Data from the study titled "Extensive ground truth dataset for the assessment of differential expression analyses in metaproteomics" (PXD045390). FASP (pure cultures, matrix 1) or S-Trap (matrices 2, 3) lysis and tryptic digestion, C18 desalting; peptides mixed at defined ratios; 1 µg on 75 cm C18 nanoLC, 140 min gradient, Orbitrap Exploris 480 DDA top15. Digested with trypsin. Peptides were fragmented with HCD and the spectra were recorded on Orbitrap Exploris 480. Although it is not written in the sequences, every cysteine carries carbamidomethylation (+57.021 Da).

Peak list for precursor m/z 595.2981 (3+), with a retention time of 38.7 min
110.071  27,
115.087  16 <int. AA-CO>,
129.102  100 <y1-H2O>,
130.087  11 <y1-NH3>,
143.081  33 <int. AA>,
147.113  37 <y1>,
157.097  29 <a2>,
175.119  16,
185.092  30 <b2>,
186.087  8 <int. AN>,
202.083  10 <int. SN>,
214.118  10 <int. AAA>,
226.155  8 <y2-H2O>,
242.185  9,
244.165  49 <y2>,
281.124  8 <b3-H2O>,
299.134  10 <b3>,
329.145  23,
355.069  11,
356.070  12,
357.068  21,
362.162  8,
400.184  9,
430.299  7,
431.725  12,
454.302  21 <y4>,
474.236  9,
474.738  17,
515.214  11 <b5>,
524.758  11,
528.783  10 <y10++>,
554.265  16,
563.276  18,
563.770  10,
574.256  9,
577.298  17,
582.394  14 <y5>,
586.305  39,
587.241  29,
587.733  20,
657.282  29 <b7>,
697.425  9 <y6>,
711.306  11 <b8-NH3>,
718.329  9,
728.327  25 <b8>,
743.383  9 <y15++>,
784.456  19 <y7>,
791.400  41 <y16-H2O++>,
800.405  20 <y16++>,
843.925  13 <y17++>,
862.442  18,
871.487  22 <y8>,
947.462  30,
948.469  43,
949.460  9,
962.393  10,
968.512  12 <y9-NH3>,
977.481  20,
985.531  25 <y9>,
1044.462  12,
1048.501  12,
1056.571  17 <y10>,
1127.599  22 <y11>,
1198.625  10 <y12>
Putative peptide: PSNSEAAAANSSDKPLPK
Reliability: 99%
PTMs: none
Chemical formula: C74H122N22O29
Bonds covered: 15 of 17
Protein match: TolA outer membrane protein (tolA, Q1MC71)
Residues: 97-114